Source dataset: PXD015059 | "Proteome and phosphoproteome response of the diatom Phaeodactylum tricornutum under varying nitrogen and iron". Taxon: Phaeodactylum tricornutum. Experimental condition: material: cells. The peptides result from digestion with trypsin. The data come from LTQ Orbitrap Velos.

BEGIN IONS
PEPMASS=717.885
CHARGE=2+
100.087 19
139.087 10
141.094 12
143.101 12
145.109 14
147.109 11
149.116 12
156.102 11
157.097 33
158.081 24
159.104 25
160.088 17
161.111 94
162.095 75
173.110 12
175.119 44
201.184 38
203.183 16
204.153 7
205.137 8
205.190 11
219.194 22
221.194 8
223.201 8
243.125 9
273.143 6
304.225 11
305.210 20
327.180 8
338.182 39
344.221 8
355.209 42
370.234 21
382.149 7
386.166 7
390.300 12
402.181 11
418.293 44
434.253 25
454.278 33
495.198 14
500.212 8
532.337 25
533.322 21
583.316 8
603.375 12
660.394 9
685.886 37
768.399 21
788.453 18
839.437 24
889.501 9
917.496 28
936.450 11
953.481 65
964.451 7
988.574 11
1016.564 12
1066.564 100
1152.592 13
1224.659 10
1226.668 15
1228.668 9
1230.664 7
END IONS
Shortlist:
* (itraq8)-LNAGQEVPM(ox)R [99%]
PTMs: an iTRAQ 8-plex tag on the N-terminus and oxidation on M9
Formula: C53[13C]7H103N18[15N]O19S
Calculated mass: 1433.7604 Da
Intensity explained: 36%
Stretches of unproven order: P8-M9
Ion assignments: 175.119 (y1+); 305.210 (cleaved tag); 355.209 (y3-CH4SO+); 390.300 (a1+); 402.181 (y3-NH3+); 418.293 (b1+); 454.278 (y4-CH4SO+); 532.337 (b2+); 583.316 (y5-CH4SO+); 603.375 (b3+); 660.394 (b4+); 685.886 (precursor-CH4SO++); 768.399 (y7-CH4SO+); 788.453 (b5+); 839.437 (y8-CH4SO+); 889.501 (a6+); 917.496 (b6+); 953.481 (y9-CH4SO+); 988.574 (a7+); 1016.564 (b7+)